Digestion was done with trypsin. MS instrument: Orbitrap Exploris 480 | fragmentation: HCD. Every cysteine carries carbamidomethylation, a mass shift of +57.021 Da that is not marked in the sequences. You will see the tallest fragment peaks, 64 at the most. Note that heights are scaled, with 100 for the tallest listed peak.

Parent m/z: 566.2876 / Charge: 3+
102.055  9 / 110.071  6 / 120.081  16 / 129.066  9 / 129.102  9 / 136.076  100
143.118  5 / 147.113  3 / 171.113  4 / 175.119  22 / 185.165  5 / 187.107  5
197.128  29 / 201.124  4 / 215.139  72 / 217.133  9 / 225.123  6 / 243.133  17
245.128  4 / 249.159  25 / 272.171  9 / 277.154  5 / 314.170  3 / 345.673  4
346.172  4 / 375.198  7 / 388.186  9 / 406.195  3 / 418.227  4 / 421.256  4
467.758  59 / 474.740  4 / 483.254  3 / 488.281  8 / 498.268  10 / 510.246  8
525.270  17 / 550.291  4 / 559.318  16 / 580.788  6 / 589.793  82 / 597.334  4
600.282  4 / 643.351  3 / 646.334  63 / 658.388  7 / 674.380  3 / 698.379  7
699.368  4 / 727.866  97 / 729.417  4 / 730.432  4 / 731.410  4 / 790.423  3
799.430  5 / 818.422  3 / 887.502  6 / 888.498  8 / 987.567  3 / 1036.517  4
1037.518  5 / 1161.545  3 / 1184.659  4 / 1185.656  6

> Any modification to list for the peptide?
No modification to report.

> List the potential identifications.
EIYIEDVREEFVR, probability 0.99

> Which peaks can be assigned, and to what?
- 175.119: y1 +R
- 421.256: y3 +FV
- 418.227: y6^2 +REE
- 467.758: y7^2 +V
- 525.270: y8^2 +D
- 589.793: y9^2 +E
- 646.334: y10^2 +I
- 727.866: y11^2 +Y
- 243.133: b2 +EI
- 406.195: b3 +Y
- 818.422: y6-NH3
- 1161.545: y9-NH3
- 580.788: y9-H2O^2
- 225.123: b2-H2O
- 388.186: b3-H2O
- 102.055: a1
- 215.139: a2
- 249.159: internal IY-CO
- 277.154: internal IY
- 120.081: immonium F
- 136.076: immonium Y